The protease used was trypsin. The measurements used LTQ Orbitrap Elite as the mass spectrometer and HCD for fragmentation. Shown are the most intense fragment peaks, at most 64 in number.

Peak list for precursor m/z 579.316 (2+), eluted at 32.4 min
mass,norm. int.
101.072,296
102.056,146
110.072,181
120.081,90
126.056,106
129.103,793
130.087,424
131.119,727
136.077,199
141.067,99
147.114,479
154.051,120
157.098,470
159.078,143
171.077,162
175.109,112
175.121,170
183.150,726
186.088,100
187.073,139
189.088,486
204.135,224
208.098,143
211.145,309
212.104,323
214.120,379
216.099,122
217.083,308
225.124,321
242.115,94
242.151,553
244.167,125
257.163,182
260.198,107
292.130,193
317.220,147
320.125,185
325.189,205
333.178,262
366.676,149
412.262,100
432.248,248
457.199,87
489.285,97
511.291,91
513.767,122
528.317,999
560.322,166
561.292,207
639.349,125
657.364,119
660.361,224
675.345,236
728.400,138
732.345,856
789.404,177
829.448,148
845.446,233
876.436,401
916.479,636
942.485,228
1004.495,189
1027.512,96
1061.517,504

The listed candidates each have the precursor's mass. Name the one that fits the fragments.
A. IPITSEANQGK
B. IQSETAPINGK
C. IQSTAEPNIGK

Answer: C
b and y ions matched to peaks: 3 for A, 6 for B and 9 for C.

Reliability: very strong
Fragment assignments: 101.072 [immonium Q], 102.056 [immonium E], 129.103 [y1-H2O], 130.087 [y1-NH3], 147.114 [y1], 204.135 [y2], 225.124 [b2-NH3], 242.151 [b2], 317.220 [y3], 325.189 [int(PNI)], 511.291 [y5-NH3], 513.767 [y10-H2O++], 528.317 [y5], 639.349 [y6-H2O], 657.364 [y6], 728.400 [y7], 829.448 [y8], 916.479 [y9], 1027.512 [y10-NH3]